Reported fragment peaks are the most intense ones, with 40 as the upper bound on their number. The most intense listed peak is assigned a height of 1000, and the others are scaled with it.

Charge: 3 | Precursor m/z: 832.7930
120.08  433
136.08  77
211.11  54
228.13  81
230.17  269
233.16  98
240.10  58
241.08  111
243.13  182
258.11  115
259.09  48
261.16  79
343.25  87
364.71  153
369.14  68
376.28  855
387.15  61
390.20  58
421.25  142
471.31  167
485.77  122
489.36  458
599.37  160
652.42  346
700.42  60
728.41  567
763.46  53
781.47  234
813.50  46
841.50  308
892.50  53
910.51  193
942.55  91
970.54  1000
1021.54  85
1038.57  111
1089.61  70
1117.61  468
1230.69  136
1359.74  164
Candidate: [+229.1629]-LQQELEFLEVQEEYIK[+229.1629] (99%)
Molecular formula: C109[13C]8H184N22[15N]2O35
Calculated monoisotopic mass: 2495.3565 Da
Explained intensity: 94%
Source protein: 26S proteasome regulatory subunit 6B (PSMC4, P43686)
Protein's organism: Homo sapiens
Observed mass: 2495.357 Da
Peak assignments:
- 120.08: imm(F)
- 136.08: imm(Y)
- 228.13: int VQ
- 230.17: tag ion
- 233.16: int FL-CO
- 240.10: int QE-H2O
- 241.08: int EE-H2O
- 243.13: int EL
- 258.11: int QE
- 259.09: int EE
- 261.16: int FL
- 343.25: b1
- 369.14: int QEE-H2O
- 376.28: y1
- 387.15: int QEE
- 390.20: int LEF
- 471.31: b2
- 489.36: y2
- 599.37: b3
- 652.42: y3
- 700.42: a4
- 728.41: b4
- 763.46: y4-H2O
- 781.47: y4
- 813.50: a5
- 841.50: b5
- 892.50: y5-H2O
- 910.51: y5
- 942.55: a6
- 970.54: b6
- 1021.54: y6-NH3
- 1038.57: y6
- 1089.61: a7
- 1117.61: b7
- 1230.69: b8
- 1359.74: b9

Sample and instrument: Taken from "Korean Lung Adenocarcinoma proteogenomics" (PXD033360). Sample organism: Homo sapiens. Digestion was done with trypsin. Instrument = Q Exactive; fragmentation = HCD.